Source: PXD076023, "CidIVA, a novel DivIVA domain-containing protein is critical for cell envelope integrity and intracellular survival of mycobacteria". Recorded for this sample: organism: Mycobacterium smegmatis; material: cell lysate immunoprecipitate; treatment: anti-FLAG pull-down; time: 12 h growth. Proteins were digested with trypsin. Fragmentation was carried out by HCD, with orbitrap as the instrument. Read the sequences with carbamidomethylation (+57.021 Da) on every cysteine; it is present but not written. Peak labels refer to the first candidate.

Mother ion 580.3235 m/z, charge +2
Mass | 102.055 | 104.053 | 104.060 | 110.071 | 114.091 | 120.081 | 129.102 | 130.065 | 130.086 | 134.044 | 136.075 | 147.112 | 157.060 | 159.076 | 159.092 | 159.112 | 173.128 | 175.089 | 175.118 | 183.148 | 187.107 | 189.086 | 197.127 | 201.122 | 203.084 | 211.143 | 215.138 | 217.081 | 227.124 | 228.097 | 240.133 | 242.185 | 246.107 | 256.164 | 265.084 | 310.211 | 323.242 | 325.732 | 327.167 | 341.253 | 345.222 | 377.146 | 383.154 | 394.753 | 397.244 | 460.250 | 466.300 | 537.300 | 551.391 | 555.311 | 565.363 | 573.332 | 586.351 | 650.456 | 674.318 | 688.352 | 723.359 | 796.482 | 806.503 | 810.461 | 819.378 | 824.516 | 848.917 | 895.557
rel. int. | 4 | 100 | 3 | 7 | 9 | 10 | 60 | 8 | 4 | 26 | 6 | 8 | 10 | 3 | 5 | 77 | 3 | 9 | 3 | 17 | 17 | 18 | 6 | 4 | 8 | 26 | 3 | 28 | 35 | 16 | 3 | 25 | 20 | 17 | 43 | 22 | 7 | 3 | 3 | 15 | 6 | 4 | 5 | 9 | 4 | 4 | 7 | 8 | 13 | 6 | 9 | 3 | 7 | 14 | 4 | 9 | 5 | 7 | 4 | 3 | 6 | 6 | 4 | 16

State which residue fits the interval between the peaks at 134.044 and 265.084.
Observed difference: 131.040. Matching residue: methionine (M). Residue mass: 131.040.

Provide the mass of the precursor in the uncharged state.
Neutral mass: 1158.632 Da; formula: (m/z − 1.00728) × 2.

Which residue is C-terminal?
Aspartate, symbol D.

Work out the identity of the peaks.
ion	m/z
M immonium	104.053
y2	265.084
y1	134.044
b2	242.185
VPL internal	310.211
SSA internal	246.107
SSA-H2O internal	228.097
b9	895.557
b3	341.253
b6	650.456
b5	551.391
b3-H2O	323.242
PLVSSA internal	555.311
b8	824.516
SSAM internal	377.146
PLVS internal	397.244
b8-H2O	806.503
b6^2	325.732

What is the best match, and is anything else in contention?
LKVPLVSSAMD
Confidence: 0.99